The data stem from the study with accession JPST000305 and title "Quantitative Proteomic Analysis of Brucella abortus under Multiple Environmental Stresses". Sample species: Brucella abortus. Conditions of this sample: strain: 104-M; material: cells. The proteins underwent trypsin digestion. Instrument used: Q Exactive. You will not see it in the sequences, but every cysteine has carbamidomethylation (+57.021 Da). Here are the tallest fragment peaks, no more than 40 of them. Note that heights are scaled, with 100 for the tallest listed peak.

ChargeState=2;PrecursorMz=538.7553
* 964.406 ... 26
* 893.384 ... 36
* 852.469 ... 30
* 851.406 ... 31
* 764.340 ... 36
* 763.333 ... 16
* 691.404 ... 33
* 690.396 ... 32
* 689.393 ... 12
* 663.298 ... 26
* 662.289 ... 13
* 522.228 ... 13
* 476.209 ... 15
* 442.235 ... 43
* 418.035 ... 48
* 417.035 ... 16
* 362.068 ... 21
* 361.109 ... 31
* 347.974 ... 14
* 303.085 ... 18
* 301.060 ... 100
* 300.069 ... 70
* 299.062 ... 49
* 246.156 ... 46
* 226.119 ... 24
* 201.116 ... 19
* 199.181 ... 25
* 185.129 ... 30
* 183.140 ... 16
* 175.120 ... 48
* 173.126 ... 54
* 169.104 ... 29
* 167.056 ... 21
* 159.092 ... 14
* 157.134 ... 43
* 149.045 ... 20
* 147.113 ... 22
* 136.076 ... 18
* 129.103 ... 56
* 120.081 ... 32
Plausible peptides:
#1 LAETWDDAR | confident, 99%
Molecular formula: C46H69N13O17
Theoretical neutral mass: 1075.4934 Da
Mass error: +2.4 ppm
Share of listed intensity explained: 18%
Backbone bonds with an ion: 6 of 8
Source protein: Nucleotidyltransferase family protein (BruAb1_2076, Q57AF9)
Species: Brucella abortus
Observed mass: 1075.496 Da
Peaks accounted for:
157.134	a2
159.092	imm. W
175.120	y1
185.129	b2
246.156	y2
476.209	y4
662.289	y5
763.333	y6